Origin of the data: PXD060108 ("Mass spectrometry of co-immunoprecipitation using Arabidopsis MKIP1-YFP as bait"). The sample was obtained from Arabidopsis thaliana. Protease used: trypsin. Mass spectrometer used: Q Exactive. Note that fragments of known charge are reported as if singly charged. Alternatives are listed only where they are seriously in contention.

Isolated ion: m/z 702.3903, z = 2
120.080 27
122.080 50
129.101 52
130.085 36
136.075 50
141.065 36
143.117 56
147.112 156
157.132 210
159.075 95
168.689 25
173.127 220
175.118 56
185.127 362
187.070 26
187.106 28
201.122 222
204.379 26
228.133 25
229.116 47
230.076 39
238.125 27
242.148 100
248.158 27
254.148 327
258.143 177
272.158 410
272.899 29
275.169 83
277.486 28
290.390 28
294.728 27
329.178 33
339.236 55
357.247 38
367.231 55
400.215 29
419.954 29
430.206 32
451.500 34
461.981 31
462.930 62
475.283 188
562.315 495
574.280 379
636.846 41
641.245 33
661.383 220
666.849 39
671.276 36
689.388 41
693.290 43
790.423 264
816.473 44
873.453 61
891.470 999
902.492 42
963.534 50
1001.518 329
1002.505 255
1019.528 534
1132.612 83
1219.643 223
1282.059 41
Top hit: IASLQTEVSSLQK
Match probability: 0.99
Elemental formula: C60H106N16O22
Error: -0.5 ppm
Explained intensity: 80%
Cleavages seen: 10 of 12
Labelled peaks:
120.080 27 ?
122.080 50 ?
129.101 52 y1-H2O+
130.085 36 y1-NH3+
136.075 50 ?
141.065 36 int. AS-H2O
143.117 56 ?
147.112 156 y1+
157.132 210 a2+
159.075 95 int. AS
168.689 25 ?
173.127 220 int. SL-CO
175.118 56 ?
185.127 362 b2+
187.070 26 ?
187.106 28 int. VS
201.122 222 int. SL
204.379 26 ?
228.133 25 ?
229.116 47 int. EV
230.076 39 ?
238.125 27 ?
242.148 100 int. LQ
248.158 27 ?
254.148 327 b3-H2O+
258.143 177 y2-NH3+
272.158 410 b3+
272.899 29 ?
275.169 83 y2+
277.486 28 ?
290.390 28 ?
294.728 27 ?
329.178 33 int. SLQ
339.236 55 ?
357.247 38 ?
367.231 55 b4-H2O+
400.215 29 int. ASLQ
419.954 29 ?
430.206 32 ?
451.500 34 ?
461.981 31 ?
462.930 62 ?
475.283 188 y4+
562.315 495 y5+
574.280 379 ?
636.846 41 ?
641.245 33 ?
661.383 220 y6+
666.849 39 ?
671.276 36 ?
689.388 41 ?
693.290 43 ?
790.423 264 y7+
816.473 44 ?
873.453 61 y8-H2O+
891.470 999 y8+
902.492 42 ?
963.534 50 ?
1001.518 329 y9-H2O+
1002.505 255 y9-NH3+
1019.528 534 y9+
1132.612 83 y10+
1219.643 223 y11+
1282.059 41 ?